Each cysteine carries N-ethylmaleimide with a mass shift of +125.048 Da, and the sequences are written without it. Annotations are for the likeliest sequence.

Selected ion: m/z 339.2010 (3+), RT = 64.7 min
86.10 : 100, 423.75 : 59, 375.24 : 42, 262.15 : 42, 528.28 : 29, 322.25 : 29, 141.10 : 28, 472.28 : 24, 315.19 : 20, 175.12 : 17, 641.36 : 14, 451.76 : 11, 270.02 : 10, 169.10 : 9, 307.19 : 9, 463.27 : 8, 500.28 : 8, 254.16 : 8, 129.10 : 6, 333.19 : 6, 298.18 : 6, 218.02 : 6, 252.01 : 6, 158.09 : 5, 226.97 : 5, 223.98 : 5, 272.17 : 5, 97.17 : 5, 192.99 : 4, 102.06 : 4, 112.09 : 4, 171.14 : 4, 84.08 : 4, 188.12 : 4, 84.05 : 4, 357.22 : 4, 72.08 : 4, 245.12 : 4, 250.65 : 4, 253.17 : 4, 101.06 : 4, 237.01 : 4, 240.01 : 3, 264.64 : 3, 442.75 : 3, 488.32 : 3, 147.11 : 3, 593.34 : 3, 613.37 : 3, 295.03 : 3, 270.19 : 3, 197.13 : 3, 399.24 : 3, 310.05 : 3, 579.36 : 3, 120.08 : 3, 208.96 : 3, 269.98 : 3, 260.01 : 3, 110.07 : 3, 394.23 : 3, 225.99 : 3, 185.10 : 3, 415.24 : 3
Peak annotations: 175.12 is y1 +R, 262.15 is y2 +S, 375.24 is y3 +L, 188.12 is y3²⁺, 488.32 is y4 +L, 451.76 is y7²⁺ +REE, 270.19 is b2 +IR, 399.24 is b3 +E, 528.28 is b4 +E, 264.64 is b4²⁺, 641.36 is b5 +L, 158.09 is y1-NH3, 245.12 is y2-NH3, 357.22 is y3-H2O, 442.75 is y7-H2O²⁺, 253.17 is b2-NH3, 500.28 is a4, 613.37 is a5, 84.05 is E-H2O immonium, 86.10 is L/I immonium, 102.06 is E immonium, 112.09 is R-NH3 immonium
Ranked matches:
- IREELLSR 0.99
PTMs: none | Formula: C43H78N14O14 | Precursor error: -1.0 ppm | Share of listed intensity explained: 49% | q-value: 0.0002 | Source protein: 5'-3' exoribonuclease 2 homolog (Rat1, Q9VM71) | Organism: Drosophila melanogaster | Precursor neutral mass: 1014.581 Da | Stretches of unproven order: none

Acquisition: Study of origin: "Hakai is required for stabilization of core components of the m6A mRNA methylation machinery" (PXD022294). The sample was taken from Drosophila melanogaster. Protease used: trypsin. MS/MS on Q Exactive Plus, fragmentation by HCD.